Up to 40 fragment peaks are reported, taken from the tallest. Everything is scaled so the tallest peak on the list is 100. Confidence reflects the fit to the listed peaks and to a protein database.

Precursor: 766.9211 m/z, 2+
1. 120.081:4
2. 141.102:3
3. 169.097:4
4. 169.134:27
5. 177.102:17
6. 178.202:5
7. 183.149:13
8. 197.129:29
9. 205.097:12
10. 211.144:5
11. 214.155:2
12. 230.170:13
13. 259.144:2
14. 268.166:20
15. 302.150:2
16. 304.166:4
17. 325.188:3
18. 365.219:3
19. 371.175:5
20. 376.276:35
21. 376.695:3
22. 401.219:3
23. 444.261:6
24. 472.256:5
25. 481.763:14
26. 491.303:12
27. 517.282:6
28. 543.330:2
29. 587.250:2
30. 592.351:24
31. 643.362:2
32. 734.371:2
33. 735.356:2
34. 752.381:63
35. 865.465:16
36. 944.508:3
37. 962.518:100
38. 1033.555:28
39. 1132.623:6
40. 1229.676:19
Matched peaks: 376.276 (y1), 491.303 (y2), 592.351 (y3), 752.381 (y4), 865.465 (y5), 962.518 (y6), 481.763 (y6^2), 1033.555 (y7), 517.282 (y7^2), 1132.623 (y8), 1229.676 (y9), 205.097 (b2), 304.166 (b3), 401.219 (b4), 734.371 (y4-18), 735.356 (y4-17), 944.508 (y6-18), 177.102 (a2), 141.102 (int. AP-28), 169.097 (int. AP), 169.134 (int. VP-28), 183.149 (int. PI-28), 197.129 (int. VP), 211.144 (int. PI), 268.166 (int. PVA), 365.219 (int. PVAP), 371.175 (int. PIC[Carbamidomethyl]), 587.250 (int. PIC[Carbamidomethyl]TD), 120.081 (immonium F), 230.170 (intact tag)
Interpretation: GFVPVAPIC[Carbamidomethyl]TDK[TMT6plex]
ID confidence: 99%
Calculated mass: 1531.8271 Da
Cleavages seen: 10 of 11
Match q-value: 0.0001
Species: Mus musculus
Observed mass: 1531.828 Da

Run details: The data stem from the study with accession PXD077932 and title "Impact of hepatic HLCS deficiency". The biological material was derived from Mus musculus. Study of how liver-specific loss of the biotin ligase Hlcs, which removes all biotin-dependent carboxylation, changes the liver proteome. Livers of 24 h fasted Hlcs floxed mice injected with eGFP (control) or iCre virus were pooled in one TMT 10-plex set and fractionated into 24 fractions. Sample details: run type: fraction series; material: liver; genotype: Hlcs floxed; time: 24 h fasted; tmt mix: eGFP-injected control and iCre-injected Hlcs liver knockout; fraction: 2. The protease used was trypsin. How were the spectra acquired? On Orbitrap Fusion Lumos, using HCD.